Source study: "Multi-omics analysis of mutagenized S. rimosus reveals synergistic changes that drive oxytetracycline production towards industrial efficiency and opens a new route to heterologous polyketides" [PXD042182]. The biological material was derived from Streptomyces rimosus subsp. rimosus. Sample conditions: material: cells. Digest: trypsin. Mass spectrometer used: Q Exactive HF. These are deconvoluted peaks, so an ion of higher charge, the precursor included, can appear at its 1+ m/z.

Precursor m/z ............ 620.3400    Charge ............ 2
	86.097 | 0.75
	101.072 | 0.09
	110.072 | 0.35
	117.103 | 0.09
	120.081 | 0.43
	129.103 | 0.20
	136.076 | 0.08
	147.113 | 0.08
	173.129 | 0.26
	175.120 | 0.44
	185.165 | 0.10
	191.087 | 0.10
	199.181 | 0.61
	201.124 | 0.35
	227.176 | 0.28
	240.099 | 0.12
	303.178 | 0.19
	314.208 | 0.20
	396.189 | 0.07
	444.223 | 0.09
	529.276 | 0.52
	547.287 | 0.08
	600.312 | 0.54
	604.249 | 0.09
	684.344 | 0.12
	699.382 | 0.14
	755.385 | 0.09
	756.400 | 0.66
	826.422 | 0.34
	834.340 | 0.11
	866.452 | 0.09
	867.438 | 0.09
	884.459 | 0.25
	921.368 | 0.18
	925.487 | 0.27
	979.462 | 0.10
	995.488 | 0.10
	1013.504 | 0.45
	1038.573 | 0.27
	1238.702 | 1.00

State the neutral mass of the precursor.
First m/z − 1.00728, then × 2: 1238.665 Da.

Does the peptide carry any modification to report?
No, none to report.

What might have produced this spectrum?
LIEQGVAPEQR, probability 0.99

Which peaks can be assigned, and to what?
86.097 is Imm-L/I, 101.072 is Imm-Q, 175.120 is y1, 199.181 is a2, 227.176 is b2, 303.178 is y2, 529.276 is y4, 600.312 is y5, 699.382 is y6, 756.400 is y7, 866.452 is y8-H2O, 867.438 is y8-NH3, 884.459 is y8, 995.488 is y9-H2O, 1013.504 is y9

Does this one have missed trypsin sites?
Zero missed sites.

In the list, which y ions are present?
y1, y2, y4, y5, y6, y7, y8 and y9.

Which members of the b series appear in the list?
b2.